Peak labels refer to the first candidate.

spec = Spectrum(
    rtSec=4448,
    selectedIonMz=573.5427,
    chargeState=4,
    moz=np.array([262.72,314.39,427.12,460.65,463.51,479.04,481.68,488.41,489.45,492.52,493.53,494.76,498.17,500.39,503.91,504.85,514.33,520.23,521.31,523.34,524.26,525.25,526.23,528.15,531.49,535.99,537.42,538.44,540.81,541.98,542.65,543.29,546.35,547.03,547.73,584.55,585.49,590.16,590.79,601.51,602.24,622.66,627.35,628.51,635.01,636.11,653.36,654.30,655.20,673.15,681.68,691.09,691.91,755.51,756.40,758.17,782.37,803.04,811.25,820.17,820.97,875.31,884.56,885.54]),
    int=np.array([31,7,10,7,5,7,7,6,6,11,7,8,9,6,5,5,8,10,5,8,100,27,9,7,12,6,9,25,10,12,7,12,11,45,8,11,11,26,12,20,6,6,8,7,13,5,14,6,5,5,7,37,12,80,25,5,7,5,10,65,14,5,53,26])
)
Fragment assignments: 262.72 y4++, 427.12 y3+, 520.23 y13+++, 524.26 y4+, 525.25 y4+ M+1, 547.03 b14+++, 590.16 b15+++, 653.36 y5+, 691.09 b12++, 755.51 b13++, 782.37 y6+, 820.17 b14++, 884.56 b15++
Putative peptide: HK[+8.0142]ELFALHPSPDEEEPIER[+10.0083] (99%)
Mods: a heavy SILAC label on K2 and a heavy SILAC label on R19
Chemical formula: C89[13C]12H153N21[15N]6O33
Matched intensity: 52%
Source protein: Dedicator of cytokinesis protein 7 (DOCK7, Q96N67)
Location: 232-250
Measured neutral mass: 2290.142 Da
Order taken from the database: H1-A6, L7-D12, I17-R19

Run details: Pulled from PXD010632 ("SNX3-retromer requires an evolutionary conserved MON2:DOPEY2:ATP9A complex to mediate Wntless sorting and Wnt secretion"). The analysed material came from Homo sapiens. Sample details: strain: RPE-1; material: cell lysate; extract: GFP nanotrap immunoprecipitation; silac channels: GFP (light), GFP-SNX3 (medium), GFP-SNX12 (heavy). enzyme=trypsin. Instrument used: LTQ Orbitrap Velos. Fragmentation used: CID. Expect fragment mass errors of up to 0.5 m/z.